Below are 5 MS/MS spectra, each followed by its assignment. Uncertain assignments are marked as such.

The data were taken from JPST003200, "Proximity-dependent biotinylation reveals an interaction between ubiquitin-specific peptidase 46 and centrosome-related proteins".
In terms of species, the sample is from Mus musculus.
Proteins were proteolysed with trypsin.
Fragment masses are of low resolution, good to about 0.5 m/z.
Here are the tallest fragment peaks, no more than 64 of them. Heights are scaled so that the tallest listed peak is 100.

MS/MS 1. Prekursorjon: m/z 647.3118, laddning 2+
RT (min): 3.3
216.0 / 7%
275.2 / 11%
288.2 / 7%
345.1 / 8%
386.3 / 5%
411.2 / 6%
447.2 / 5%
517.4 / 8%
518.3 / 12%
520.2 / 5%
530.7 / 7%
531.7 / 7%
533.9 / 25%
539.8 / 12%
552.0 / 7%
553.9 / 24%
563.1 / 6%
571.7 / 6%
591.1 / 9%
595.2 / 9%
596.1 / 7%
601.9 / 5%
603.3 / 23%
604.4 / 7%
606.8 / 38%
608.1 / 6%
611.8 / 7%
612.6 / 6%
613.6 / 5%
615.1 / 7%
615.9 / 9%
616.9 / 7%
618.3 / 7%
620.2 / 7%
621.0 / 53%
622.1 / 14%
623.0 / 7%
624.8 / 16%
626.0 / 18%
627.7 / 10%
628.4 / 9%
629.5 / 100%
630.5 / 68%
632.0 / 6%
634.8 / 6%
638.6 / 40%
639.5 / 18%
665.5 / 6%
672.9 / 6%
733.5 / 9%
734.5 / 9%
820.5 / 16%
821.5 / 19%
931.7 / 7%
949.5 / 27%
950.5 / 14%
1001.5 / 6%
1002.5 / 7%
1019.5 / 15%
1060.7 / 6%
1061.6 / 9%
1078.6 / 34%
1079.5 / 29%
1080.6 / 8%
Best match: SQEESSELEKK
Confidence in the match: near certain, 99%
Alternatives: -
Mods: none
Precursor mass error: -0.4 ppm
Intensity explained: 30%
Cleavages seen: 6 of 10
Protein's organism: Mus musculus
Order not shown by the fragments: S1-Q2, S6-E7, L8-E9
Peak annotations: 216.0: b2, 275.2: y2, 345.1: b3, 386.3: y3-18, 517.4: y4, 539.8: y9^2+, 628.4: y5-18, 638.6: parent-18^2+, 733.5: y6, 820.5: y7, 931.7: y8-18, 949.5: y8, 950.5: y8 isotope, 1001.5: b9-18, 1002.5: b9-17, 1019.5: b9, 1060.7: y9-18, 1061.6: y9-17, 1078.6: y9, 1079.5: y9 isotope

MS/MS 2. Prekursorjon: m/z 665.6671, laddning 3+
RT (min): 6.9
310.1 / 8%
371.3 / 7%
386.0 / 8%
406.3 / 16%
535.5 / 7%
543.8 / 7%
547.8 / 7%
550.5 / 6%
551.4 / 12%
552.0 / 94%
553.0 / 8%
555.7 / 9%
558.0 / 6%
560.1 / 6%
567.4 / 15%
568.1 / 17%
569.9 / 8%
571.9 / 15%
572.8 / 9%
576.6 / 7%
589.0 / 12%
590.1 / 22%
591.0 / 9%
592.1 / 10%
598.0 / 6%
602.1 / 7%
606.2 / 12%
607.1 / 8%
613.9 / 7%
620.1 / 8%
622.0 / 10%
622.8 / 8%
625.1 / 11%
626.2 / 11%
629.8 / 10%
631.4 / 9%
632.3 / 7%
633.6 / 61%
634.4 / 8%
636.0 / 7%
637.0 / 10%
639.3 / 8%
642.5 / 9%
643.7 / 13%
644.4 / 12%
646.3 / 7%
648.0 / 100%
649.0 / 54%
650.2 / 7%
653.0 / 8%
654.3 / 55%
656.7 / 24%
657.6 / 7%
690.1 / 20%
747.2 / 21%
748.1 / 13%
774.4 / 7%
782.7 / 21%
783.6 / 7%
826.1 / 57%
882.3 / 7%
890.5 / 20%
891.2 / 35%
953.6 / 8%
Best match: GPAC[Carbamidomethyl]HLREFEPQAIGGGAK
Confidence in the match: very likely, 90%
Alternatives: -
Mods: carbamidomethylation on C4
Precursor mass error: +0.1 ppm
Intensity explained: 14%
Cleavages seen: 3 of 18
Protein's organism: Mus musculus
Order not shown by the fragments: G1-C4, H5-P11, Q12-A13, I14-K19
Peak annotations: 371.3: y5-18, 386.0: b4, 648.0: b11^2+, 747.2: b13^2+, 774.4: b7-18

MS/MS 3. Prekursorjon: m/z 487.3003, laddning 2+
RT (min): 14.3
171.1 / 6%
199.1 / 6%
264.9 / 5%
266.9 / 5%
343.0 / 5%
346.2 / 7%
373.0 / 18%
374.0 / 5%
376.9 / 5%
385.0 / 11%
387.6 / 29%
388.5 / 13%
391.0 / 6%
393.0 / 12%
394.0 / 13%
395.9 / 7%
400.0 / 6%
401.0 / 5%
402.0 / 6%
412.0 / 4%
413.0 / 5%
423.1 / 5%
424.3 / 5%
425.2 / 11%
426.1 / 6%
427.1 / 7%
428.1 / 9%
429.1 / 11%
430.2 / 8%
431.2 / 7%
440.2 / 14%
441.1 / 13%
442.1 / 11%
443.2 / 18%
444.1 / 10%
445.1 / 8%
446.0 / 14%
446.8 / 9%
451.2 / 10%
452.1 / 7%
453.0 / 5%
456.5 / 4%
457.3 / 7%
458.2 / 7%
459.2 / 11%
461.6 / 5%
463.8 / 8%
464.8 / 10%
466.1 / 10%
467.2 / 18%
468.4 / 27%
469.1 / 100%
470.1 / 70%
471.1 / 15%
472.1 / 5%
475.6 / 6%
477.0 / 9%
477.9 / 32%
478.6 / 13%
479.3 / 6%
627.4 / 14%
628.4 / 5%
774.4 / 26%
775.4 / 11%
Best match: VPGHLPVVR
Confidence in the match: likely, 65%
Alternatives: anything else (long shot, 35%)
Peak annotations: 373.0: y3 or b4-18, 477.9: parent-18^2+

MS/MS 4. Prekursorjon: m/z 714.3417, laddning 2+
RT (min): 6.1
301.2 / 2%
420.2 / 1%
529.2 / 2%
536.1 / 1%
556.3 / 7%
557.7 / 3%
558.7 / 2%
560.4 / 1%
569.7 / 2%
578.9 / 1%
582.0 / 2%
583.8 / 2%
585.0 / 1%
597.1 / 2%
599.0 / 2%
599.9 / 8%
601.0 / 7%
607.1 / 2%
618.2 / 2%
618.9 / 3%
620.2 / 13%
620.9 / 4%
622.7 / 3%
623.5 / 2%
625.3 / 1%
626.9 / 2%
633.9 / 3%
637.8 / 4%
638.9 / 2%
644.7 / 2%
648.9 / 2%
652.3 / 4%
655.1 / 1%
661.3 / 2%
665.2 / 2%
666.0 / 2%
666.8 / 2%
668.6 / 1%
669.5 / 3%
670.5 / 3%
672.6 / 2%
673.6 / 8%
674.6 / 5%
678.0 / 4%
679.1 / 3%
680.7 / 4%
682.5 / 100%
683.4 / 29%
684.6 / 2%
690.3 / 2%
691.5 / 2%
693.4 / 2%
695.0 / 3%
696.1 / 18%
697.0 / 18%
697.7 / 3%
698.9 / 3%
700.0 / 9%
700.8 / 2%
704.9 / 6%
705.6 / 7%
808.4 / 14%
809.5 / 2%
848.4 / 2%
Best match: MREEFDKIGM[Oxidation]R
Confidence in the match: very likely, 90%
Alternatives: -
Mods: oxidation on M10
Precursor mass error: -0.6 ppm
Intensity explained: 8%
Cleavages seen: 1 of 10
Protein's organism: Mus musculus
Order not shown by the fragments: M1-D6, K7-R11
Peak annotations: 620.2: y5, 808.4: b6, 809.5: b6 isotope

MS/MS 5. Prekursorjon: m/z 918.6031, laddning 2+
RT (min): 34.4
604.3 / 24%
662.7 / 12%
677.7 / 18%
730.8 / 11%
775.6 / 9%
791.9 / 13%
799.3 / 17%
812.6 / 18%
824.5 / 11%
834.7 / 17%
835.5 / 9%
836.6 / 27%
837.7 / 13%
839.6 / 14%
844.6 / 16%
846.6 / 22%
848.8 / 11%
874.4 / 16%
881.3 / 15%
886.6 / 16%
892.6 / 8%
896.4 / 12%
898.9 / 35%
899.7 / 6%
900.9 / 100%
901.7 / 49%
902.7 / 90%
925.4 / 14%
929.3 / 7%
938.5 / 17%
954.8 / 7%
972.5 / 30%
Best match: no reliable match